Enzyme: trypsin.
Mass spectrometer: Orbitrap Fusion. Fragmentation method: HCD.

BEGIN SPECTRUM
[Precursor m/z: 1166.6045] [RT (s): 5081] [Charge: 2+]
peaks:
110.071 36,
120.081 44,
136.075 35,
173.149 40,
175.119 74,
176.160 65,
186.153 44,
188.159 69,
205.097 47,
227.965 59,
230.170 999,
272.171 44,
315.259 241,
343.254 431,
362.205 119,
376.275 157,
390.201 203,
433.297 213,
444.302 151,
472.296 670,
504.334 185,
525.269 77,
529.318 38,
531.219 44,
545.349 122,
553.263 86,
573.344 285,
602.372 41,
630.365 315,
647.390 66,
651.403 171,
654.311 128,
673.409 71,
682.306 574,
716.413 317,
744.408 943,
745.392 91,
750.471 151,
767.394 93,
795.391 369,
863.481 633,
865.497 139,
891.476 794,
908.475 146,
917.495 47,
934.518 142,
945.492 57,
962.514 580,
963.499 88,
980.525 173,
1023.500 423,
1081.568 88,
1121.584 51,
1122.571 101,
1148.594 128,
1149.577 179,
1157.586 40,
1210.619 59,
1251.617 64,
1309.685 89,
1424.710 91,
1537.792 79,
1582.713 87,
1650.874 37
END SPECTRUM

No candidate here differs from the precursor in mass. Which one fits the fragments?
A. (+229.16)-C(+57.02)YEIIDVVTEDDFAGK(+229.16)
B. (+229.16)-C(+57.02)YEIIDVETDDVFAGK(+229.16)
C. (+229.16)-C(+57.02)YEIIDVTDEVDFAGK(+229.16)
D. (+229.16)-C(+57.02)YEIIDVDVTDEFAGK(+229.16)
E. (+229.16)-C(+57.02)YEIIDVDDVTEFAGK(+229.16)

Best fit: B

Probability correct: 90%
Peaks accounted for:
- immonium F, 120.081
- immonium Y, 136.075
- tag ion, 230.170
- a1, 362.205
- y1, 376.275
- b1, 390.201
- y2, 433.297
- y3, 504.334
- a2, 525.269
- b2, 553.263
- y4, 651.403
- a3, 654.311
- b3, 682.306
- y5, 750.471
- a4, 767.394
- b4, 795.391
- y6, 865.497
- b5, 908.475
- y7-H2O, 962.514
- y7-NH3, 963.499
- y7, 980.525
- b6, 1023.500
- y8, 1081.568
- b7, 1122.571
- parent-H2O^2, 1157.586
- y9, 1210.619
- b8, 1251.617
- y10, 1309.685
- y11, 1424.710
- y12, 1537.792
- b11, 1582.713
- y13, 1650.874